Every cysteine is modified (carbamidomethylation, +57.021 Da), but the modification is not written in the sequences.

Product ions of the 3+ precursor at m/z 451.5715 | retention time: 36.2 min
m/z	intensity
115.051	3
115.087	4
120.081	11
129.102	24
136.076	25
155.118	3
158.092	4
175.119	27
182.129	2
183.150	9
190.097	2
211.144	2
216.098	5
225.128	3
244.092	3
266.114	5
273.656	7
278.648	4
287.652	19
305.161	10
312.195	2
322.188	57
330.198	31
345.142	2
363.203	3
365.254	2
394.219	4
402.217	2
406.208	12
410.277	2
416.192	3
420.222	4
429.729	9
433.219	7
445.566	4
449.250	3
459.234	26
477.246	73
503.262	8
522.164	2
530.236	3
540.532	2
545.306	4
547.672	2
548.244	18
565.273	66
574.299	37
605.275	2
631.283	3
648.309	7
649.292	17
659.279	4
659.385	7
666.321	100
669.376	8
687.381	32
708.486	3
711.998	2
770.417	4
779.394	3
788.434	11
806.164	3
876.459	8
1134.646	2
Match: GGYKAPITNEFR, probability 99%
Modified residues: none
Elemental formula: C61H93N17O18
Calculated monoisotopic mass: 1351.6884 Da
Precursor error: +3.1 ppm
Bond coverage: 8 of 11
Source protein: Nuclear protein AMMECR1 (AMMECR1, Q9Y4X0)
Protein's organism: Homo sapiens
Precursor neutral mass: 1351.693 Da
Assigned peaks: b2 115.051, imm. F 120.081, imm. Y 136.076, y1-NH3 158.092, y1 175.119, int. PI-CO 183.150, int. PI 211.144, int. TN 216.098, int. NE 244.092, b6-H2O++ 278.648, b6++ 287.652, y2-NH3 305.161, int. PIT 312.195, y2 322.188, int. TNE 345.142, int. YKA 363.203, b4 406.208, int. KAPI 410.277, int. GYKA 420.222, y7-H2O++ 429.729, y3-H2O 433.219, parent-H2O+++ 445.566, a5 449.250, b5-H2O 459.234, b5 477.246, y4-NH3 548.244, y4 565.273, b6 574.299, y5-H2O 648.309, y5-NH3 649.292, a7 659.385, y5 666.321, b7-H2O 669.376, b7 687.381, b8-H2O 770.417, y6 779.394, b8 788.434, y7 876.459

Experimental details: Source organism: Homo sapiens. Proteins were subjected to digestion with trypsin. Fragmentation technique: HCD.